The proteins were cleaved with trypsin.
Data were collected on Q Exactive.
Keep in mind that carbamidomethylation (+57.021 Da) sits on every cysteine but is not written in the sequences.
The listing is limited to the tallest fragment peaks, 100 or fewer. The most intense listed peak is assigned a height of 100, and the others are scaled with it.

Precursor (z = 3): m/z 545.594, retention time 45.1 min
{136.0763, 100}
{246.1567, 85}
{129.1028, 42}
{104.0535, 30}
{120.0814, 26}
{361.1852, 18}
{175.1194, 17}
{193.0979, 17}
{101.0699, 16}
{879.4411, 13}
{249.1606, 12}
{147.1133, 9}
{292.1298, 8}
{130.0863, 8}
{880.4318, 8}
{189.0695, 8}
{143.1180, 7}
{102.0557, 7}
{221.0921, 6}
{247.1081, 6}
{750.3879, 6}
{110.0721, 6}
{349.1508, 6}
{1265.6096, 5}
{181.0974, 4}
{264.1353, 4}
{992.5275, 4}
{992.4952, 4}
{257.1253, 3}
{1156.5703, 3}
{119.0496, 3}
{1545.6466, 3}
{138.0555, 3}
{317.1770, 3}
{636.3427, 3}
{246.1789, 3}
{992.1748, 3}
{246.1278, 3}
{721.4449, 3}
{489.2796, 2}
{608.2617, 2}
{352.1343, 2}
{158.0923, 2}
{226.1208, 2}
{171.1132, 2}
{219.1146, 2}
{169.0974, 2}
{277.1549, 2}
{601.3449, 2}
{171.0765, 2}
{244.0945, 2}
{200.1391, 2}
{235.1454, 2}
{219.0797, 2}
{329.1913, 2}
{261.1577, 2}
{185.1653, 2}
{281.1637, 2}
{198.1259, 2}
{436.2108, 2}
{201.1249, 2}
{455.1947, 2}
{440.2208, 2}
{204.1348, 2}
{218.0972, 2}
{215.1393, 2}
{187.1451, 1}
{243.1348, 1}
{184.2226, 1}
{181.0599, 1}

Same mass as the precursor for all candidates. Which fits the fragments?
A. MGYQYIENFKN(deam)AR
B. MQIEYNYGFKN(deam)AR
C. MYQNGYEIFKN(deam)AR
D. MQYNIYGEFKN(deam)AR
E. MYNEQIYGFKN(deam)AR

Choice A, MGYQYIENFKN(deam)AR. Tally of matched b and y ions: 12 for A, 6 for B, 6 for C, 6 for D and 6 for E.

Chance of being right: 0.99
Peak annotations: Y immonium (136.0763); y2 (246.1567); M immonium (104.0535); F immonium (120.0814); y3 (361.1852); y1 (175.1194); int(GY-28) (193.0979); Q immonium (101.0699); y7 (879.4411); int(YI-28) (249.1606); int(YQ) (292.1298); b2 (189.0695); E immonium (102.0557); int(GY) (221.0921); y6 (750.3879); int(GYQ) (349.1508); y3^2 (181.0974); int(YQ-28) (264.1353); y8 (992.5275); y5 (636.3427); y4 (489.2796); b3 (352.1343); y1-17 (158.0923); int(YI) (277.1549); int(EN) (244.0945); int(YQY) (455.1947); y7^2 (440.2208); int(IE-28) (215.1393); int(IE) (243.1348)